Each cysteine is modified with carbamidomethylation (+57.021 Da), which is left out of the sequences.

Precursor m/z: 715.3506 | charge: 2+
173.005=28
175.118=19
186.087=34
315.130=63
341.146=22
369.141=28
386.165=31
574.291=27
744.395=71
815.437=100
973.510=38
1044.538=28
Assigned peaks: 175.118 = y1 +R, 574.291 = y6, 744.395 = y8 +GL, 815.437 = y9 +A, 973.510 = y11 +SA, 1044.538 = y12 +A, 186.087 = b2 +AN, 315.130 = b3 +E, 386.165 = b4 +A, 369.141 = b4-NH3
Peptide call: ANEAASAAGLAAEGAR [90%]
PTMs: none | Chemical formula: C57H96N20O23 | Bonds covered: 8 of 15 | Protein match: Uncharacterized protein (THAPSDRAFT_2705, B8BV44) | Precursor neutral mass: 1428.687 Da | Stretches of unproven order: A1-N2, S6-A7, G9-L10, A11-A15

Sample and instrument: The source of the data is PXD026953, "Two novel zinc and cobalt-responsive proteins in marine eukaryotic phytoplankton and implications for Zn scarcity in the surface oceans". Proteolytic enzyme: trypsin. The data come from Q Exactive.